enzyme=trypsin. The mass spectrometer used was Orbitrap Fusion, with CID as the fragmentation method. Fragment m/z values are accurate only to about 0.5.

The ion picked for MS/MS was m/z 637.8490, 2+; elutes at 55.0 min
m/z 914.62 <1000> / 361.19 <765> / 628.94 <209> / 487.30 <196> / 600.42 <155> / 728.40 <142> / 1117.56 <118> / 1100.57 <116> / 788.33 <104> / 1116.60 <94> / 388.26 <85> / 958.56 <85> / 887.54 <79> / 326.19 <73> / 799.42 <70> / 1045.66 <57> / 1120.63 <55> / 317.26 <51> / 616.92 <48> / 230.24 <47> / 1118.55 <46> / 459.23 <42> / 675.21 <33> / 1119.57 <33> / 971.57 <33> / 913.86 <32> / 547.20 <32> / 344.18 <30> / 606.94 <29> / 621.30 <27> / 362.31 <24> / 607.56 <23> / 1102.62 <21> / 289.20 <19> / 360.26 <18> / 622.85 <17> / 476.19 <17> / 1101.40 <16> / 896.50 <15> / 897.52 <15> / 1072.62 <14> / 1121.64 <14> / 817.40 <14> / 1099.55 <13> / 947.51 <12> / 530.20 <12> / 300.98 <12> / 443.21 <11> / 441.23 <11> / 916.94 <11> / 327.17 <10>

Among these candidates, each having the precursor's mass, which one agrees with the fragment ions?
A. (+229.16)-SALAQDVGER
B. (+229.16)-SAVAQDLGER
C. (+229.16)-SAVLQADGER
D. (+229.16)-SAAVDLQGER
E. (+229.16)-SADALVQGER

Candidate C. Matched b and y fragment ions: 8 for A, 10 for B, 16 for C, 9 for D and 8 for E.

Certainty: almost certain
Annotated peaks: {"y3": 361.19, "y4": 476.19, "y5": 547.20, "y6": 675.21, "y7": 788.33, "y8": 887.54, "y9": 958.56, "b1": 317.26, "b2": 388.26, "b3": 487.30, "b4": 600.42, "b5": 728.40, "b6": 799.42, "b7": 914.62, "b8": 971.57, "b9": 1100.57, "y3-NH3": 344.18, "b7-H2O": 896.50, "a1": 289.20, "a2": 360.26, "precursor-H2O(2+)": 628.94, "y3+i": 362.31, "b9+i": 1101.40}